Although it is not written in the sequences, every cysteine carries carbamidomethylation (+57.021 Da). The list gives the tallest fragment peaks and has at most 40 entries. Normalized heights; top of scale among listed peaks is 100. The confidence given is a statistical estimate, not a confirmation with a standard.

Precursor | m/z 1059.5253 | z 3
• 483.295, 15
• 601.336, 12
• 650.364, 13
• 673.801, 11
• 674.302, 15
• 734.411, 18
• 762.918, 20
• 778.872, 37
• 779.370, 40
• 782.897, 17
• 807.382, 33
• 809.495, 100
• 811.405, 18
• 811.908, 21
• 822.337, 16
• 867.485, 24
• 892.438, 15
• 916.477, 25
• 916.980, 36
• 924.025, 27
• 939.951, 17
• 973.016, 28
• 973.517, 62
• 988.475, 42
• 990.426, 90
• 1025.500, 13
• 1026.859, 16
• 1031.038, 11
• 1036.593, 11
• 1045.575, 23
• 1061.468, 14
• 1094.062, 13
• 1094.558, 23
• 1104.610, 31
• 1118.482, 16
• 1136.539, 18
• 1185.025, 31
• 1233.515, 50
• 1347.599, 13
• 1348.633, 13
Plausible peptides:
#1 GLLAQGLRPES(+79.97)PPPAGPLLNGAPAGES(+79.97)PQPK, 0.90
Molecular formula: C134H220N38O47P2
Theoretical neutral mass: 3175.5468 Da
Mass error: +2.3 ppm
Bond coverage: 10 of 30
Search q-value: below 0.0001
Protein: Protein Niban 2 (NIBAN2, Q96TA1)
Residues: 655-685
Protein's organism: Homo sapiens
Fragment assignments: {"b5": 483.295, "b12-98^2+": 601.336, "b15^2+": 782.897, "b8": 809.495, "b16^2+": 811.405, "b16^2+ iso1": 811.908, "y7": 822.337, "b18-98^2+": 867.485, "y9-98": 892.438, "b18^2+": 916.477, "b18^2+ iso1": 916.980, "b19-98^2+": 924.025, "b19^2+": 973.016, "b19^2+ iso1": 973.517, "y9": 990.426, "parent-98^3+": 1026.859, "y10": 1061.468, "b22^2+": 1094.062, "b22^2+ iso1": 1094.558, "b11-98": 1104.610, "y11": 1118.482}

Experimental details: This sample is of Homo sapiens origin. The digesting enzyme was trypsin. The peptides were measured on autoflex.